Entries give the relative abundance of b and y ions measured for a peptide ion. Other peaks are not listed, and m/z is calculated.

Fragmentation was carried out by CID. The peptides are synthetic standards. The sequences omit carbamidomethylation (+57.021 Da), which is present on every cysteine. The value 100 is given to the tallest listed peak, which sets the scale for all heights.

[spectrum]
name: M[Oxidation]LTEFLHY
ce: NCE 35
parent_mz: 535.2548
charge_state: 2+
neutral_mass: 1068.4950
(261.127;54.00) b2+;
(319.140;18.99) y2+;
(362.174;12.00) b3+;
(432.224;18.01) y3+;
(444.718;18.01) b7++;
(491.217;9.00) b4+;
(579.293;18.99) y4+;
(708.335;26.00) y5+;
(751.370;6.00) b6+;
(809.383;100.00) y6+;
(888.428;2.00) b7+;
(922.467;2.00) y7+

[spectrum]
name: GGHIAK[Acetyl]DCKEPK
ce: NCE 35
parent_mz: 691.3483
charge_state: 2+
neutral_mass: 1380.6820
(244.166;48.00) y2+;
(252.109;28.00) b3+;
(361.185;2.00) b7++;
(365.193;30.00) b4+;
(373.208;10.00) y3+;
(436.230;20.00) b5+;
(473.737;7.00) y7++;
(501.303;14.00) y4+;
(505.248;4.00) b9++;
(565.797;74.02) y9++;
(569.769;37.99) b10++;
(606.336;32.01) b6+;
(618.296;14.00) b11++;
(634.327;73.00) y10++;
(661.334;66.02) y5+;
(662.838;25.00) y11++;
(721.363;41.99) b7+;
(776.361;31.01) y6+;
(881.393;17.00) b8+;
(946.466;35.01) y7+;
(1009.488;43.99) b9+;
(1017.503;100.00) y8+;
(1130.587;39.99) y9+;
(1138.531;83.98) b10+;
(1235.584;4.00) b11+

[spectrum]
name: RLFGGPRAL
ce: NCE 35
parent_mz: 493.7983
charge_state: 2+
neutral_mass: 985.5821
(203.139;7.02) y2+;
(270.192;5.26) b2+;
(392.732;100.00) b7++;
(417.261;8.77) b3+;
(428.251;43.85) b8++;
(456.293;3.51) y4+;
(474.282;8.77) b4+;
(513.314;3.51) y5+;
(531.304;26.32) b5+;
(570.336;12.28) y6+;
(628.357;3.51) b6+;
(717.404;31.57) y7+;
(830.488;33.33) y8+

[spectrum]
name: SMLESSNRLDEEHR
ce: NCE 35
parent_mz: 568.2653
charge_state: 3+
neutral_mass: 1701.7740
(219.080;11.00) b2+;
(312.178;3.00) y2+;
(332.164;5.00) b3+;
(441.220;1.00) y3+;
(453.211;2.00) b8++;
(461.206;3.00) b4+;
(534.763;2.00) y8++;
(548.238;1.00) b5+;
(578.279;7.00) y9++;
(621.795;33.01) y10++;
(685.290;3.00) y5+;
(686.316;48.00) y11++;
(742.858;100.00) y12++;
(764.838;1.00) b13++;
(798.374;1.00) y6+;
(808.378;1.00) y13++